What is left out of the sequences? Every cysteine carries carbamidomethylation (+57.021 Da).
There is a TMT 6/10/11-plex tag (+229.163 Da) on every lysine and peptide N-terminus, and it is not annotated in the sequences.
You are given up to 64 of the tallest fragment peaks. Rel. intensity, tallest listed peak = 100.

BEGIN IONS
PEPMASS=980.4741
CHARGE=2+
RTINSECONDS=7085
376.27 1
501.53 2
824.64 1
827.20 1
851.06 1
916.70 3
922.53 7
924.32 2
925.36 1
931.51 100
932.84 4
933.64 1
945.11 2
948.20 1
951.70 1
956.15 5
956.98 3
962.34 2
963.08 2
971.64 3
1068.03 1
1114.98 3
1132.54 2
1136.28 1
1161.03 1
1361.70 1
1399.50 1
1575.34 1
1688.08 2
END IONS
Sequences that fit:
  EQLMNSSLGS[Phospho]GTASLR 0.25
  EQLMNSSLGSGTAS[Phospho]LR 0.15
  EQLMNSSLGSGT[Phospho]ASLR 0.10
The doubt is over which residue is modified.
Peak assignments, assuming the first: 931.51 is precursor-H3PO4^2, 971.64 is precursor-H2O^2, 1132.54 is b(8)

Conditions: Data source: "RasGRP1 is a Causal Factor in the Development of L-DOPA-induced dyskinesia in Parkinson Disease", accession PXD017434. The biological material was derived from Mus musculus. The sample: material: striatum; treatment: L-DOPA; extract: phosphopeptide enrichment (Fe-NTA). Enzyme used for proteolysis: trypsin. The peptide ions were fragmented by CID; the mass spectrometer was Orbitrap Fusion. Fragment m/z values are accurate only to about 0.5.